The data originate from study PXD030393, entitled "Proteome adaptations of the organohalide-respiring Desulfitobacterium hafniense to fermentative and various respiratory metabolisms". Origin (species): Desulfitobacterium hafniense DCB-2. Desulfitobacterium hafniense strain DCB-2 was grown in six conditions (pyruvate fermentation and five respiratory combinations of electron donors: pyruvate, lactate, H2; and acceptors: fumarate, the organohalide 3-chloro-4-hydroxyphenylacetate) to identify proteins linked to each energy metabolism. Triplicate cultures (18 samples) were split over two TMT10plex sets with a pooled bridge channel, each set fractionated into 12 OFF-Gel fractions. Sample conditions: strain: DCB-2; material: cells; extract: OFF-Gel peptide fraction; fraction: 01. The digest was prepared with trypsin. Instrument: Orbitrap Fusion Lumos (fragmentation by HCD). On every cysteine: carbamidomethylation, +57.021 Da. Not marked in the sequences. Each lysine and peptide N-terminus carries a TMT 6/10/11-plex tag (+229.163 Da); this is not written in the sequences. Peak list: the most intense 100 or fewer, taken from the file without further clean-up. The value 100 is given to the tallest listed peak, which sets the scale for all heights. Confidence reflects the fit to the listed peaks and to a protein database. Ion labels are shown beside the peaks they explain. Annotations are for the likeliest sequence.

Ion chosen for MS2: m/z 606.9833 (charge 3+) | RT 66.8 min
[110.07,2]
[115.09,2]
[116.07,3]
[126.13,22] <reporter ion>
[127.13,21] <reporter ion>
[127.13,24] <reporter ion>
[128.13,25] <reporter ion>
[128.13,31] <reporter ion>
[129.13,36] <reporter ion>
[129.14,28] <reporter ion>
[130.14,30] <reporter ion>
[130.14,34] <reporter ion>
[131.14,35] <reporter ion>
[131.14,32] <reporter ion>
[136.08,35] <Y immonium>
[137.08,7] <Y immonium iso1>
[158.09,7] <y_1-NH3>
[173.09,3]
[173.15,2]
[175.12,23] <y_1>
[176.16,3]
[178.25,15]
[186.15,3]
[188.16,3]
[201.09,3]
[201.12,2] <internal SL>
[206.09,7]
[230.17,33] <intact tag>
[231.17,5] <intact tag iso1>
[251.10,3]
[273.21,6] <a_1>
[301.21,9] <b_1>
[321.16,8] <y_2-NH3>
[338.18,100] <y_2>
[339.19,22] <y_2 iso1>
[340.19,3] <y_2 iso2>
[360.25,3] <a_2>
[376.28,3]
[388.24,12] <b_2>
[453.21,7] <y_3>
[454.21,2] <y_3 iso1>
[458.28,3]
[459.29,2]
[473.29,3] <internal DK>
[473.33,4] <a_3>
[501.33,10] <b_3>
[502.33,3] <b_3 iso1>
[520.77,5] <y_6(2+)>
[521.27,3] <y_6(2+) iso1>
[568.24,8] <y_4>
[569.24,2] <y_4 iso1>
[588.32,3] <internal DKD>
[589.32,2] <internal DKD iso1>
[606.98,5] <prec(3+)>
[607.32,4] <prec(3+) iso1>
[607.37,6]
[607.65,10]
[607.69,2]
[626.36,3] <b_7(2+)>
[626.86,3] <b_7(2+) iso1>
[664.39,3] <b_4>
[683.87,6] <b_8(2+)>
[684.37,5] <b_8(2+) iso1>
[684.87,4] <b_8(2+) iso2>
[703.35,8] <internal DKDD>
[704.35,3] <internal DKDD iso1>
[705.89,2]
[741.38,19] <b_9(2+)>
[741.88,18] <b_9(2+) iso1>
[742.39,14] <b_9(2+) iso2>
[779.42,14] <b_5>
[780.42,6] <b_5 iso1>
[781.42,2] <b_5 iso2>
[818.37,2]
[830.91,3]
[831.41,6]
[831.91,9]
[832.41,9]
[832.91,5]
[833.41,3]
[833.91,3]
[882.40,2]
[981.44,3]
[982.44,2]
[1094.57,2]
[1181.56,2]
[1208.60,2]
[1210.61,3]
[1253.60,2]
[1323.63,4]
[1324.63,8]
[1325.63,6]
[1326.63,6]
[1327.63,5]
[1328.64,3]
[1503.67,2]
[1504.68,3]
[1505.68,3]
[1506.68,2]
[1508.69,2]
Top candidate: ASLYDKDDDYR
Reliability: 99%
Mass error: +4.4 ppm | Share of listed intensity explained: 81% | Neutral mass: 1817.928 Da | Order not fixed by the main ion series: K6-D7